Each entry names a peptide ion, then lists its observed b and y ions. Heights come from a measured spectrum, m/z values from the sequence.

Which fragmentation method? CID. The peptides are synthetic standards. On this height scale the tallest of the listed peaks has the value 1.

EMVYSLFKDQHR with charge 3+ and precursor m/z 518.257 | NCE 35
156.59=0.01 <y2++>;
175.12=0.03 <y1>;
220.62=0.07 <y3++>;
261.09=0.04 <b2>;
278.14=0.01 <y4++>;
312.18=0.04 <y2>;
342.18=0.28 <y5++>;
360.16=0.01 <b3>;
415.72=0.29 <y6++>;
440.24=0.04 <y3>;
472.26=0.30 <y7++>;
499.75=0.02 <b8++>;
515.78=0.49 <y8++>;
555.26=0.08 <y4>;
557.27=0.01 <b9++>;
597.31=1.00 <y9++>;
610.25=0.01 <b5>;
621.30=0.01 <b10++>;
646.84=0.67 <y10++>;
683.36=0.03 <y5>;
689.83=0.01 <b11++>;
712.36=0.01 <y11++>;
723.34=0.01 <b6>;
830.43=0.02 <y6>;
870.41=0.01 <b7>;
998.50=0.01 <b8>

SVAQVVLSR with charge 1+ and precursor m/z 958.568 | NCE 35
375.24=0.32 <y3>;
386.20=0.47 <b4>;
474.30=0.28 <y4>;
485.27=1.00 <b5>;
573.37=0.38 <y5>;
584.34=0.65 <b6>;
697.42=0.24 <b7>;
701.43=0.21 <y6>;
772.47=0.31 <y7>;
784.46=0.16 <b8>;
871.54=0.07 <y8>

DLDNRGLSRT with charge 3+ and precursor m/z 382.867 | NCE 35
120.07=0.01 <y1>;
182.10=0.01 <y3++>;
229.12=0.12 <b2>;
238.65=0.01 <y4++>;
267.16=0.01 <y5++>;
276.17=0.01 <y2>;
307.65=0.01 <b5++>;
336.16=0.01 <b6++>;
345.21=0.02 <y6++>;
363.20=0.09 <y3>;
392.70=0.03 <b7++>;
402.23=0.11 <y7++>;
436.22=0.01 <b8++>;
459.74=1.00 <y8++>;
476.28=0.01 <y4>;
514.27=0.01 <b9++>;
516.28=0.01 <y9++>;
533.30=0.01 <y5>;
614.29=0.01 <b5>;
671.31=0.01 <b6>;
784.39=0.01 <b7>

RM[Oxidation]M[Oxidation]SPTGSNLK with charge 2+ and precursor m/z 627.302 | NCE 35
260.20=0.17 <y2>;
304.14=0.10 <b2>;
310.17=0.02 <y6++>;
318.14=0.01 <b5++>;
368.66=0.06 <b6++>;
374.24=0.11 <y3>;
397.17=0.02 <b7++>;
402.22=0.01 <y8++>;
440.69=0.07 <b8++>;
451.18=0.06 <b3>;
461.27=0.13 <y4>;
497.71=0.19 <b9++>;
518.29=0.20 <y5>;
538.21=0.30 <b4>;
554.25=0.67 <b10++>;
619.34=1.00 <y6>;
716.39=0.28 <y7>;
736.31=0.26 <b6>;
793.33=0.18 <b7>;
803.43=0.07 <y8>;
880.37=0.12 <b8>;
994.41=0.39 <b9>;
1097.50=0.07 <y10>;
1107.49=0.77 <b10>

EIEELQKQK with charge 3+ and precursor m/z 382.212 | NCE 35
147.11=0.01 <y1>;
202.14=0.03 <y3++>;
243.13=0.01 <b2>;
266.17=0.05 <y4++>;
275.17=0.02 <y2>;
322.71=0.32 <y5++>;
387.23=0.85 <y6++>;
403.27=0.01 <y3>;
435.73=0.01 <b7++>;
451.75=1.00 <y7++>;
499.76=0.01 <b8++>;
501.22=0.01 <b4>;
508.29=0.01 <y8++>;
531.32=0.01 <y4>;
614.30=0.01 <b5>

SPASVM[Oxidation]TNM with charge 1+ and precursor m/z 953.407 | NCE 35
264.10=0.01 <y2>;
343.16=0.04 <b4>;
365.15=0.07 <y3>;
442.23=0.32 <b5>;
512.18=1.00 <y4>;
589.27=0.53 <b6>;
611.25=0.24 <y5>;
690.31=0.37 <b7>;
698.28=0.32 <y6>;
769.32=0.75 <y7>;
804.36=0.82 <b8>;
866.37=0.15 <y8>

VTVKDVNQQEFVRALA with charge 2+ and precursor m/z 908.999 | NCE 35
274.18=0.01 <y3>;
300.19=0.01 <b3>;
428.29=0.03 <b4>;
430.28=0.24 <y4>;
467.26=0.01 <y8++>;
529.35=0.12 <y5>;
531.29=0.01 <y9++>;
543.31=0.14 <b5>;
571.30=0.01 <b10++>;
588.31=0.01 <y10++>;
642.38=0.14 <b6>;
644.83=0.01 <b11++>;
676.41=0.33 <y6>;
694.36=0.01 <b12++>;
695.36=0.01 <y12++>;
756.43=0.09 <b7>;
759.41=0.35 <y13++>;
772.41=0.22 <b13++>;
805.46=0.21 <y7>;
807.93=0.31 <b14++>;
808.94=0.47 <y14++>;
859.47=0.14 <y15++>;
864.48=1.00 <b15++>;
884.48=0.05 <b8>;
933.52=0.24 <y8>;
1012.54=0.05 <b9>;
1061.57=0.17 <y9>;
1141.58=0.13 <b10>;
1175.62=0.56 <y10>;
1274.69=0.33 <y11>;
1288.65=0.07 <b11>;
1387.72=0.18 <b12>;
1389.71=0.62 <y12>;
1517.81=0.07 <y13>;
1543.82=0.01 <b13>;
1614.86=0.01 <b14>;
1616.88=0.02 <y14>;
1727.94=0.01 <b15>

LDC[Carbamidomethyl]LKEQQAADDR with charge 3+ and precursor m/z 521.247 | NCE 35
175.12=0.04 <y1>;
203.09=0.01 <y3++>;
229.12=0.09 <b2>;
238.61=0.01 <y4++>;
274.13=0.01 <y5++>;
290.15=0.16 <y2>;
338.16=0.02 <y6++>;
380.19=0.01 <b6++>;
389.15=0.12 <b3>;
402.19=0.02 <y7++>;
405.17=0.07 <y3>;
444.22=0.05 <b7++>;
466.71=0.01 <y8++>;
476.21=0.21 <y4>;
502.23=0.05 <b4>;
508.25=0.12 <b8++>;
530.75=0.15 <y9++>;
543.77=0.20 <b9++>;
547.25=0.23 <y5>;
579.28=0.04 <b10++>;
587.30=0.28 <y10++>;
630.33=0.01 <b5>;
636.80=0.13 <b11++>;
667.31=1.00 <y11++>;
675.31=0.09 <y6>;
694.31=0.02 <b12++>;
724.83=0.35 <y12++>;
759.37=0.01 <b6>;
803.36=0.01 <y7>;
887.43=0.04 <b7>;
932.41=0.01 <y8>;
1015.49=0.01 <b8>;
1060.50=0.01 <y9>;
1086.52=0.01 <b9>

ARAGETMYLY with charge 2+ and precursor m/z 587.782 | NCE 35
182.08=0.14 <y1>;
228.15=0.01 <b2>;
243.13=0.01 <b5++>;
295.17=0.23 <y2>;
299.18=0.01 <b3>;
356.20=0.01 <b4>;
359.17=0.01 <b7++>;
440.70=0.22 <b8++>;
458.23=0.09 <y3>;
485.25=0.06 <b5>;
497.24=1.00 <b9++>;
552.26=0.01 <y9++>;
690.32=0.02 <y5>;
717.33=0.20 <b7>;
819.36=0.01 <y6>;
876.38=0.01 <y7>;
880.40=0.55 <b8>;
947.42=0.02 <y8>;
993.48=0.61 <b9>

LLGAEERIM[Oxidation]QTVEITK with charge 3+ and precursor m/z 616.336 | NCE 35
181.13=0.01 <y3++>;
227.18=0.04 <b2>;
248.16=0.01 <y2>;
284.20=0.01 <b3>;
295.18=0.01 <y5++>;
345.71=0.01 <y6++>;
355.23=0.01 <b4>;
361.24=0.01 <y3>;
385.21=0.01 <b7++>;
441.76=0.01 <b8++>;
483.25=0.01 <y8++>;
484.28=0.01 <b5>;
490.29=0.01 <y4>;
515.27=0.01 <b9++>;
539.79=0.01 <y9++>;
579.30=0.02 <b10++>;
589.36=0.01 <y5>;
629.83=0.01 <b11++>;
679.36=0.01 <b12++>;
682.37=0.02 <y11++>;
690.40=0.01 <y6>;
743.88=0.01 <b13++>;
746.89=0.09 <y12++>;
769.42=0.01 <b7>;
782.41=0.03 <y13++>;
800.42=0.01 <b14++>;
810.92=1.00 <y14++>;
818.46=0.01 <y7>;
850.95=0.01 <b15++>;
867.46=0.06 <y15++>;
882.50=0.01 <b8>;
965.50=0.01 <y8>;
1029.54=0.01 <b9>;
1078.58=0.01 <y9>;
1492.77=0.01 <y12>

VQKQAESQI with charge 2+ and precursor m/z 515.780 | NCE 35
228.13=0.40 <b2>;
260.16=0.07 <y2>;
278.17=0.01 <b5++>;
342.69=0.01 <b6++>;
347.19=0.33 <y3>;
356.23=0.07 <b3>;
386.20=0.05 <b7++>;
402.22=0.01 <y7++>;
450.23=0.47 <b8++>;
466.25=0.23 <y8++>;
476.24=0.15 <y4>;
484.29=0.18 <b4>;
547.27=0.08 <y5>;
555.32=0.21 <b5>;
675.33=0.21 <y6>;
684.37=0.67 <b6>;
771.40=0.16 <b7>;
803.43=1.00 <y7>;
899.46=0.08 <b8>;
931.48=0.03 <y8>

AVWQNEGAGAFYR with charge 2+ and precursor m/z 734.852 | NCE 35
338.18=0.10 <y2>;
357.19=0.03 <b3>;
371.19=0.01 <y7++>;
435.71=0.01 <y8++>;
485.25=0.23 <y3>;
492.73=0.01 <y9++>;
556.29=0.07 <y4>;
556.76=0.07 <y10++>;
599.29=0.05 <b5>;
613.31=0.27 <y5>;
649.80=1.00 <y11++>;
684.35=0.08 <y6>;
699.33=0.01 <y12++>;
728.34=0.02 <b6>;
741.37=0.26 <y7>;
785.36=0.02 <b7>;
856.39=0.06 <b8>;
870.41=0.14 <y8>;
913.42=0.02 <b9>;
984.45=0.38 <y9>;
1112.51=0.11 <y10>;
1131.52=0.06 <b11>;
1294.59=0.03 <b12>;
1298.59=0.03 <y11>

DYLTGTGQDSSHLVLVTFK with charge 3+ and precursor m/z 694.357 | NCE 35
198.12=0.01 <y3++>;
247.65=0.01 <y4++>;
279.10=0.18 <b2>;
294.18=0.01 <y2>;
304.19=0.01 <y5++>;
392.18=0.14 <b3>;
395.23=0.02 <y3>;
410.27=0.01 <y7++>;
478.80=0.02 <y8++>;
493.23=0.17 <b4>;
494.30=0.06 <y4>;
522.32=0.03 <y9++>;
550.25=0.03 <b5>;
607.38=0.05 <y5>;
623.35=0.09 <y11++>;
631.77=0.03 <b12++>;
651.30=0.10 <b6>;
687.37=0.03 <y12++>;
688.31=0.04 <b13++>;
706.45=0.02 <y6>;
708.32=0.01 <b7>;
715.89=0.23 <y13++>;
737.84=0.03 <b14++>;
766.41=0.13 <y14++>;
794.92=0.76 <y15++>;
819.53=0.02 <y7>;
836.38=0.22 <b8>;
845.44=1.00 <y16++>;
894.44=0.04 <b17++>;
901.99=0.52 <y17++>;
951.41=0.01 <b9>;
956.59=0.03 <y8>;
1038.44=0.01 <b10>;
1043.62=0.01 <y9>;
1125.47=0.01 <b11>;
1130.66=0.01 <y10>;
1245.68=0.01 <y11>;
1375.61=0.01 <b13>;
1474.68=0.01 <b14>;
1588.83=0.01 <y15>